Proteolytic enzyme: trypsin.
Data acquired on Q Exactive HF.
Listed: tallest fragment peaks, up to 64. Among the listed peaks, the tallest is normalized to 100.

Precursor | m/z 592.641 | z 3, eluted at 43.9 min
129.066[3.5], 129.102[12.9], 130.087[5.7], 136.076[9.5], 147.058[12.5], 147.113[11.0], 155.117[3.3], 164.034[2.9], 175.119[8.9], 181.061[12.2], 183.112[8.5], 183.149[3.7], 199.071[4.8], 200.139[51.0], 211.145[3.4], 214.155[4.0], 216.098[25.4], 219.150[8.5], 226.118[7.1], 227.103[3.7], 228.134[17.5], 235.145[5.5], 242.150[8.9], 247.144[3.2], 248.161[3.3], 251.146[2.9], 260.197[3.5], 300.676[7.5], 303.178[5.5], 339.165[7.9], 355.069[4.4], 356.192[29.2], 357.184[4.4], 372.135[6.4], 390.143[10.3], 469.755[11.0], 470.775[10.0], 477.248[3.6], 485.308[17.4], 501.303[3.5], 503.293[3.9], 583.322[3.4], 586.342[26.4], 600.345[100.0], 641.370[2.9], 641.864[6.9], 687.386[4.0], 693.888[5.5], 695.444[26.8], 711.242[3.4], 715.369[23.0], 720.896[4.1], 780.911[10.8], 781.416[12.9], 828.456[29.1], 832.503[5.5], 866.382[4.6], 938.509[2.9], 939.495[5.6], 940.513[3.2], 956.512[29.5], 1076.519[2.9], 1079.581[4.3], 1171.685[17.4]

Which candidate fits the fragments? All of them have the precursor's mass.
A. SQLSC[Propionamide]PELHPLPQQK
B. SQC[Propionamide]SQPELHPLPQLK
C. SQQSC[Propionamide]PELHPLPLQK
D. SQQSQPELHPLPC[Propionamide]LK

B, SQC[Propionamide]SQPELHPLPQLK.

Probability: 99%
Assigned peaks: y1-H2O at 129.102, y1-NH3 at 130.087, y1 at 147.113, b2-NH3 at 199.071, b2 at 216.098, y2 at 260.197, b3-H2O at 372.135, b3 at 390.143, int(PELH) at 477.248, y4 at 485.308, y10²⁺ at 586.342, y11-H2O²⁺ at 641.370, y11-NH3²⁺ at 641.864, int(PELHPL) at 687.386, y12²⁺ at 693.888, y6 at 695.444, y13²⁺ at 780.911, y13²⁺+i at 781.416, y7 at 832.503, y10 at 1171.685